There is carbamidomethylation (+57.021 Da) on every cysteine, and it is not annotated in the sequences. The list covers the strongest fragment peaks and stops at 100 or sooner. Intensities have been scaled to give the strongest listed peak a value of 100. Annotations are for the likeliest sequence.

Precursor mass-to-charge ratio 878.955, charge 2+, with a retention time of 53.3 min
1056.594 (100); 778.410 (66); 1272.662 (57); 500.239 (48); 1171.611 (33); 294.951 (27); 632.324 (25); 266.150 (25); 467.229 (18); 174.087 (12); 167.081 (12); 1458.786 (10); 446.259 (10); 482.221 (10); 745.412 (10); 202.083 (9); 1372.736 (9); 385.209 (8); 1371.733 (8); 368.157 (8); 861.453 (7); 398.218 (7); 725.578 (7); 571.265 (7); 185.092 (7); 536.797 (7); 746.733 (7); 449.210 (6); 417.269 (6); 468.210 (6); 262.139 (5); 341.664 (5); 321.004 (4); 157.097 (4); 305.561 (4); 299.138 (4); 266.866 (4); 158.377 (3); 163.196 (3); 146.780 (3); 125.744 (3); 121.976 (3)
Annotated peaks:
157.097 → int(SP-CO)
167.081 → int(SP-H2O)
174.087 → a2
185.092 → int(SP)
202.083 → b2
262.139 → y2
299.138 → b3
368.157 → b4-H2O
385.209 → int(PSVT)
446.259 → y4
467.229 → b5-H2O
468.210 → b5-NH3
632.324 → y6
745.412 → y7
778.410 → y15++
1056.594 → y10
1171.611 → y11
1272.662 → y12
1371.733 → y13
1372.736 → y13 isotope
1458.786 → y14
Ranking:
  NSPSVTDPTLIADALDK (99%)
Cleavages seen: 10 of 16; Source protein: Platelet-derived growth factor D (PDGFD, Q9GZP0); Precursor neutral mass: 1755.895 Da

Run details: Origin (species): Homo sapiens. Fragmented by HCD.